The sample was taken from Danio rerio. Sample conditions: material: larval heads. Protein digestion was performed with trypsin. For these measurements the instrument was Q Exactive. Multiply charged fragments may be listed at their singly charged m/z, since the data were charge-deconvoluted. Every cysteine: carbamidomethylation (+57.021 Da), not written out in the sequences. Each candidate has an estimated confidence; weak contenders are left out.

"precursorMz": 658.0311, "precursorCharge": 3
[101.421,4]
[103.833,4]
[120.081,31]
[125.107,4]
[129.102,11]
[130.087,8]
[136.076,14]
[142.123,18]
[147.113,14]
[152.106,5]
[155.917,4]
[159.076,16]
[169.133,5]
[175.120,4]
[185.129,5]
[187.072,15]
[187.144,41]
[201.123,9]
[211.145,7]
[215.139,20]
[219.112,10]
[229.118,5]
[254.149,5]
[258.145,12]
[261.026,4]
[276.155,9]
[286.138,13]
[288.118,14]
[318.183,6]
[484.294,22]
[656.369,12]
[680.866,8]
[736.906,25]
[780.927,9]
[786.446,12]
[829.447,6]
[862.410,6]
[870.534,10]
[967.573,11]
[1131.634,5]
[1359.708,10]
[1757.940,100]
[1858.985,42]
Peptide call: LTGEVLDIMTRLPSAVEK
Assignment confidence: probable
Bond coverage: 8 of 17; Species: Danio rerio; Residues whose order the peaks leave open: G3-E4, D7-I8, M9-V16
What each peak is:
mz,ion
129.102,y1-18
130.087,y1-17
147.113,y1
159.076,int. TG
187.072,int. GE
187.144,a2
201.123,int. EV-28
211.145,int. LP
215.139,b2
229.118,int. EV
254.149,b3-18
258.145,y2-18
276.155,y2
286.138,int. GEV
288.118,int. TGE
736.906,y13^2
786.446,y14^2
1131.634,y10
1359.708,y12
1757.940,y16
1858.985,y17